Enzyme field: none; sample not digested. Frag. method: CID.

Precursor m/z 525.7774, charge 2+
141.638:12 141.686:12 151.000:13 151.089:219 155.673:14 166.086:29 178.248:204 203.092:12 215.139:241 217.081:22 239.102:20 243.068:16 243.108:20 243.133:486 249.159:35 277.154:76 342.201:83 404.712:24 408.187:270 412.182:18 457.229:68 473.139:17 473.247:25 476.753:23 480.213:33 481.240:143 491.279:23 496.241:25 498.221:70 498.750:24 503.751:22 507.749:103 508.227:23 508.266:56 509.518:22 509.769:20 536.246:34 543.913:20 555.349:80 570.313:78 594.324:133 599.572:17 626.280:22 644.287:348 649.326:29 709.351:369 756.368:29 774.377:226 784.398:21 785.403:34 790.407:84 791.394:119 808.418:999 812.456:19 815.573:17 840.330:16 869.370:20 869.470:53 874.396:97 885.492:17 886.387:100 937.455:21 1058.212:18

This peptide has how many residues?
It contains 9 residues.

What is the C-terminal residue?
Tyrosine, symbol Y.

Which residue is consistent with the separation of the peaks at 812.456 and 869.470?
Gap: 57.014 | Match: glycine (G) | Residue mass: 57.021

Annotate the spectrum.
215.139 a2, 239.102 y2, 243.133 b2, 342.201 b3, 404.712 y7++, 457.229 b4, 481.240 y4, 570.313 b5, 594.324 y5, 709.351 y6, 790.407 y7-H2O, 791.394 y7-NH3, 808.418 y7, 812.456 b7, 869.470 b8, 937.455 y8

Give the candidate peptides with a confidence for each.
LEVDLKNGY
Conf.: firm, 99%

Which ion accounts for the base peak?
The peak at m/z 808.418 is assigned to y7, which represents the last 7 residues (VDLKNGY), charge 1+.